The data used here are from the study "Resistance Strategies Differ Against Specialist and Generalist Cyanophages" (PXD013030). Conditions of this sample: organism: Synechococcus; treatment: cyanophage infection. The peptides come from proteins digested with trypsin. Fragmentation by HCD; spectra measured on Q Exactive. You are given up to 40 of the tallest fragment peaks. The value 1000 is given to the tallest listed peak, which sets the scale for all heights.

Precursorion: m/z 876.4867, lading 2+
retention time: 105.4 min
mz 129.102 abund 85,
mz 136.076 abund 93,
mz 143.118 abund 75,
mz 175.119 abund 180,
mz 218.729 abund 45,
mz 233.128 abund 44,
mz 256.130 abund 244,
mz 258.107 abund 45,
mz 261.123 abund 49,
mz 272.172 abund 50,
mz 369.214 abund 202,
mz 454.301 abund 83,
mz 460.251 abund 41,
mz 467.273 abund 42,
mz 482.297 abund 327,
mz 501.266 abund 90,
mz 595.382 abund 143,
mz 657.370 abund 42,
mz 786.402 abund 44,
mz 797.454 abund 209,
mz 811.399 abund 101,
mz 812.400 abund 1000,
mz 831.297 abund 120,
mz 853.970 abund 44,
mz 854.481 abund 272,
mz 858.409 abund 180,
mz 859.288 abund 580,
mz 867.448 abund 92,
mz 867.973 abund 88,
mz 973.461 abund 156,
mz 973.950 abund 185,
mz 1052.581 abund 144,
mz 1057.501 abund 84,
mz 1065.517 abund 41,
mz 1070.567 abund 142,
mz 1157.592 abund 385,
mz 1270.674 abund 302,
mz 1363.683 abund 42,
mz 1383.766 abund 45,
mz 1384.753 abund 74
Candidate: (+57.02)-TPLIISGQVERPQEK
Est. probability: 85%
Close rivals: -
PTMs: carbamidomethylation on the N-terminus
Molecular formula: C76H130N22O25
Theoretical neutral mass: 1750.9577 Da
Error: +0.6 ppm
Share of listed intensity explained: 39%
Neutral mass: 1750.959 Da
Peak assignments:
mz 129.102 abund 85 (y1-H2O),
mz 136.076 abund 93 (?),
mz 143.118 abund 75 (?),
mz 175.119 abund 180 (?),
mz 218.729 abund 45 (?),
mz 233.128 abund 44 (?),
mz 256.130 abund 244 (b2),
mz 258.107 abund 45 (?),
mz 261.123 abund 49 (?),
mz 272.172 abund 50 (?),
mz 369.214 abund 202 (b3),
mz 454.301 abund 83 (a4),
mz 460.251 abund 41 (?),
mz 467.273 abund 42 (?),
mz 482.297 abund 327 (b4),
mz 501.266 abund 90 (y4),
mz 595.382 abund 143 (b5),
mz 657.370 abund 42 (y5),
mz 786.402 abund 44 (y6),
mz 797.454 abund 209 (y14^2),
mz 811.399 abund 101 (?),
mz 812.400 abund 1000 (?),
mz 831.297 abund 120 (?),
mz 853.970 abund 44 (?),
mz 854.481 abund 272 (?),
mz 858.409 abund 180 (?),
mz 859.288 abund 580 (?),
mz 867.448 abund 92 (?),
mz 867.973 abund 88 (precursor-NH3^2),
mz 973.461 abund 156 (?),
mz 973.950 abund 185 (?),
mz 1052.581 abund 144 (?),
mz 1057.501 abund 84 (?),
mz 1065.517 abund 41 (?),
mz 1070.567 abund 142 (y9),
mz 1157.592 abund 385 (y10),
mz 1270.674 abund 302 (y11),
mz 1363.683 abund 42 (?),
mz 1383.766 abund 45 (y12),
mz 1384.753 abund 74 (?)